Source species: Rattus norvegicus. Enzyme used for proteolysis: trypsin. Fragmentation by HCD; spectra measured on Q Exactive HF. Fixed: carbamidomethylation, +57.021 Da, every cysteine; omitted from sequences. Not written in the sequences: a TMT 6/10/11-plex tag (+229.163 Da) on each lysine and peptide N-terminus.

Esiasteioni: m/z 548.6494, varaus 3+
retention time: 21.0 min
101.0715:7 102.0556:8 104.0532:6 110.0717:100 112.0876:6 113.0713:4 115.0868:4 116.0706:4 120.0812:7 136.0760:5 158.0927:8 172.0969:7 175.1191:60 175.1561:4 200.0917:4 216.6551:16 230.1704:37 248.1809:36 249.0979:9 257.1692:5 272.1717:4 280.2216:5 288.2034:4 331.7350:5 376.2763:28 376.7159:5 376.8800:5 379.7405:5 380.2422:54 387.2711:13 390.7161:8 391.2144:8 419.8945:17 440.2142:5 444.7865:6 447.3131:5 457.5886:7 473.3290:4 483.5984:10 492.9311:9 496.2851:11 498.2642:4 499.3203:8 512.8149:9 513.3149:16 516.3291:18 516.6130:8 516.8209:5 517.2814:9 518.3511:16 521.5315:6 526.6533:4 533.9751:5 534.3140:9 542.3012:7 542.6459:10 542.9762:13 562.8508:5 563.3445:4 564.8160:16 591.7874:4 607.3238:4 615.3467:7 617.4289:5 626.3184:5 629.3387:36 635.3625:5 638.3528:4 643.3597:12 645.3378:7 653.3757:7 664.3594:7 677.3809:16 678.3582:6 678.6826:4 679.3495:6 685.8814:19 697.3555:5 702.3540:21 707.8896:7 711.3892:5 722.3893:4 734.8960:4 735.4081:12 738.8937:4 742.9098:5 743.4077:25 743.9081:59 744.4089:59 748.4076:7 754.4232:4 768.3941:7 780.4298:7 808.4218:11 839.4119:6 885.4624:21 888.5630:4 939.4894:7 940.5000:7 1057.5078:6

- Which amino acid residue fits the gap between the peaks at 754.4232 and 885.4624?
  Gap of 131.0392 observed, consistent with residue mass 131.0405 for methionine (M).

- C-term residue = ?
  R, that is, arginine.

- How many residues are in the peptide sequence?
  Residues: 10.

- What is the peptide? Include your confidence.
  KGDMTHELVR
Estimated probability: 0.99

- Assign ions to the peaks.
  m/z 175.1191: y(1) +R
m/z 387.2711: y(3) +LV
m/z 653.3757: y(5) +HE
m/z 754.4232: y(6) +T
m/z 885.4624: y(7) +M
m/z 1057.5078: y(9) +GD
m/z 380.2422: b(3)++ +KGD
m/z 496.2851: b(5)++ +MT
m/z 564.8160: b(6)++ +H
m/z 629.3387: b(7)++ +E
m/z 685.8814: b(8)++ +L
m/z 735.4081: b(9)++ +V
m/z 158.0927: y(1)-NH3
m/z 635.3625: y(5)-H2O
m/z 542.6459: precursor-H2O+++
m/z 542.9762: precursor-NH3+++
m/z 102.0556: immonium E
m/z 104.0532: immonium M
m/z 110.0717: immonium H
m/z 112.0876: immonium R-NH3
m/z 230.1704: whole tag